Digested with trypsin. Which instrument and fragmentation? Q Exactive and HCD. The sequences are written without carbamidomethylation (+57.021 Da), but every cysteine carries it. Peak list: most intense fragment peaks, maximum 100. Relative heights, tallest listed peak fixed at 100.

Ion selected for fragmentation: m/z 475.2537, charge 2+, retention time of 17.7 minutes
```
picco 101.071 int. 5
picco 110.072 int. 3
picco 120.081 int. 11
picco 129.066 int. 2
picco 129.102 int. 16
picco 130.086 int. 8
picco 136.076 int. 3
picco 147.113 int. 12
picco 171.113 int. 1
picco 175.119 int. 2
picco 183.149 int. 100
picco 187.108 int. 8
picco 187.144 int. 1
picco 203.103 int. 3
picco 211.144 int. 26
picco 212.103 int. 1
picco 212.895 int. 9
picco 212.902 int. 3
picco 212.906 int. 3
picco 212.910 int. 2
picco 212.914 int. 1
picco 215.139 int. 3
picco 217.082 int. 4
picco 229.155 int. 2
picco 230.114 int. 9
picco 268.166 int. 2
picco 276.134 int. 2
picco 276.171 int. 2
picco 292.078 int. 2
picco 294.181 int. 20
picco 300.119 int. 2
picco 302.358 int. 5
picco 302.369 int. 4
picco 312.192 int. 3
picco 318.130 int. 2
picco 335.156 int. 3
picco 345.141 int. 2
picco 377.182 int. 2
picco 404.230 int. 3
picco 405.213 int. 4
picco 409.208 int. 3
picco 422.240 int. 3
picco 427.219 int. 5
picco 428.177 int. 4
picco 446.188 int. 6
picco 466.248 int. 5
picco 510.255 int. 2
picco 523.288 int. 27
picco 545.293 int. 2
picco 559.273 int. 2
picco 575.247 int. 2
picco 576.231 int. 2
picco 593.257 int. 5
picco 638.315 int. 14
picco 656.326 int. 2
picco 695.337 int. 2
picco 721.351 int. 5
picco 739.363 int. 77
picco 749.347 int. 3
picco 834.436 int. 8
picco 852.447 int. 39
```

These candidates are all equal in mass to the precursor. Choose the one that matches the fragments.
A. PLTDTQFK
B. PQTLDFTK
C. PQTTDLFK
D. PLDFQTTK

Final answer: A, PLTDTQFK. The number of matched b and y ions is 11 for A, 3 for B, 4 for C and 4 for D.

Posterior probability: 99%
Fragment assignments: [(183.149, "a(2)+"), (739.363, "y(6)+"), (852.447, "y(7)+"), (523.288, "y(4)+"), (211.144, "b(2)+"), (294.181, "y(2)+"), (129.102, "y(1)-H2O+"), (638.315, "y(5)+"), (147.113, "y(1)+"), (120.081, "immonium F"), (230.114, "internal TQ"), (130.086, "y(1)-NH3+"), (834.436, "y(7)-H2O+"), (446.188, "internal TDTQ"), (101.071, "immonium Q"), (466.248, "precursor-H2O++"), (721.351, "y(6)-H2O+"), (427.219, "b(4)+"), (217.082, "internal TD"), (405.213, "y(3)-NH3+"), (404.230, "y(3)-H2O+"), (215.139, "internal LT"), (422.240, "y(3)+"), (312.192, "b(3)+"), (409.208, "b(4)-H2O+"), (300.119, "internal TDT-H2O"), (276.171, "y(2)-H2O+"), (656.326, "b(6)+"), (276.134, "internal QF"), (345.141, "internal DTQ"), (510.255, "b(5)-H2O+"), (318.130, "internal TDT"), (377.182, "internal TQF"), (187.144, "internal LT-CO"), (212.103, "internal TQ-H2O")]